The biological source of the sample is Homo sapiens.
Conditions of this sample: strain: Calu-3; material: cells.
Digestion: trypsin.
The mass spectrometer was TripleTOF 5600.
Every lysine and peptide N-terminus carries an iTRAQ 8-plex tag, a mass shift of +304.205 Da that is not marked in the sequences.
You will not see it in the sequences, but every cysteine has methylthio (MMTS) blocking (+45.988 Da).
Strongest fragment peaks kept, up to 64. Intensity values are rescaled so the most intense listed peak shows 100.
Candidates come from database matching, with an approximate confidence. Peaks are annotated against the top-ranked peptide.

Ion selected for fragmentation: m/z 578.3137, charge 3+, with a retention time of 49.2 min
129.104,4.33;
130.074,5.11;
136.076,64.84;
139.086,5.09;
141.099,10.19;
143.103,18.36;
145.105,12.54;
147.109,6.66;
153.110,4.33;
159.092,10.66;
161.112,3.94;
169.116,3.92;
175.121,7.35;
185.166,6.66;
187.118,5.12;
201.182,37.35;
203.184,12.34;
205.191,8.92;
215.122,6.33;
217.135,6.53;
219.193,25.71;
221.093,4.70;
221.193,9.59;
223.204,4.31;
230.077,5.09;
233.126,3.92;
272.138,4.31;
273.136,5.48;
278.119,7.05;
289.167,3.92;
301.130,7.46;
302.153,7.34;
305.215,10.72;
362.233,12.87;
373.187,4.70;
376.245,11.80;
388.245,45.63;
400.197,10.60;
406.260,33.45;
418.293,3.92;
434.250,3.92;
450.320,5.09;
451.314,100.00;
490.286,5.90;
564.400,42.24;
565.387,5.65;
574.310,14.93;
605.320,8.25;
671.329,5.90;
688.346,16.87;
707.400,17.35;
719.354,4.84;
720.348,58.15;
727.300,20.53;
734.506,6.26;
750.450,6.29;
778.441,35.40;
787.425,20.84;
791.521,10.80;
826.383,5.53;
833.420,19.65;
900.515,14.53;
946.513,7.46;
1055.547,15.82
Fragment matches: y1 +R 175.121, y2 +N 289.167, y4 +WV 574.310, y5 +N 688.346, y6 +V 787.425, y7 +I 900.515, b1 +A 376.245, b2 +N 490.286, b3 +D 605.320, b4 +D 720.348, b5 +I 833.420, b6 +I 946.513, y2-NH3 272.138, y5-NH3 671.329, int VNW 400.197, imm(W) 159.092, tag ion 305.215
Assignment: ANDDIIVNWVNR
Certainty: 99%
Modified residues: only the fixed ones
Molecular formula: C69[13C]7H121N22[15N]O23
Bonds covered: 10 of 11
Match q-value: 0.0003
Protein: Plastin-3 (PLS3, P13797)
Position in protein: 519-530
Organism: Homo sapiens
Precursor neutral mass: 1731.919 Da
Residues whose order the peaks leave open: W9-V10